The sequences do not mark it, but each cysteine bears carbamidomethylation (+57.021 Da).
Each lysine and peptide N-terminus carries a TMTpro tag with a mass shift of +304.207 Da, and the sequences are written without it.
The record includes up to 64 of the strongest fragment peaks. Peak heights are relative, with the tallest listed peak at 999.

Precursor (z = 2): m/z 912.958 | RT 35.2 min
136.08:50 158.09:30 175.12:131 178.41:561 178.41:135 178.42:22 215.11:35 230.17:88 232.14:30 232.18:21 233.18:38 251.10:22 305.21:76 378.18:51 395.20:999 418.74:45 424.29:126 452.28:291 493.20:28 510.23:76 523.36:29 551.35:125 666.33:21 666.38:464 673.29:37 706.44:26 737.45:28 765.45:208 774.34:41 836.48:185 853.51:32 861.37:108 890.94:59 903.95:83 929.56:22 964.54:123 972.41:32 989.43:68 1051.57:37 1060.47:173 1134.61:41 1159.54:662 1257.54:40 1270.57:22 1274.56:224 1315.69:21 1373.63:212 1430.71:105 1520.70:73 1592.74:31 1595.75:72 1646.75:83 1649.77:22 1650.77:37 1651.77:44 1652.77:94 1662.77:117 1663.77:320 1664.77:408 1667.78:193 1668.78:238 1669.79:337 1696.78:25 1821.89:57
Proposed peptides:
- FVDVAQSTYDYGR 99%
Modified residues: only the fixed ones; Theoretical neutral mass: 1823.9015 Da; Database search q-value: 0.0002; Protein match: SEC14 domain and spectrin repeat-containing protein 1 (SESTD1, Q86VW0); Taxon: Homo sapiens; Order not shown by the fragments: none
Explained peaks:
136.08 50 Y immonium
158.09 30 y1-NH3
175.12 131 y1
178.41 561 none
178.41 135 none
178.42 22 none
215.11 35 y2-NH3
230.17 88 none
232.14 30 y2
232.18 21 none
233.18 38 none
251.10 22 none
305.21 76 cleaved tag
378.18 51 y3-NH3
395.20 999 y3
418.74 45 none
424.29 126 a1
452.28 291 b1
493.20 28 y4-NH3
510.23 76 y4
523.36 29 a2
551.35 125 b2
666.33 21 none
666.38 464 b3
673.29 37 y5
706.44 26 none
737.45 28 a4
765.45 208 b4
774.34 41 y6
836.48 185 b5
853.51 32 none
861.37 108 y7
890.94 59 none
903.95 83 parent-H2O^2
929.56 22 none
964.54 123 b6
972.41 32 y8-NH3
989.43 68 y8
1051.57 37 b7
1060.47 173 y9
1134.61 41 b8-H2O
1159.54 662 y10
1257.54 40 y11-NH3
1270.57 22 none
1274.56 224 y11
1315.69 21 b9
1373.63 212 y12
1430.71 105 b10
1520.70 73 none
1592.74 31 none
1595.75 72 none
1646.75 83 none
1649.77 22 none
1650.77 37 none
1651.77 44 none
1652.77 94 none
1662.77 117 none
1663.77 320 none
1664.77 408 none
1667.78 193 none
1668.78 238 none
1669.79 337 none
1696.78 25 none
1821.89 57 none

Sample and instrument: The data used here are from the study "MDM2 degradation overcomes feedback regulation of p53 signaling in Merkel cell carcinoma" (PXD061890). Derived from Homo sapiens. Enzyme used for proteolysis: trypsin. Setup: Orbitrap Fusion Lumos, HCD.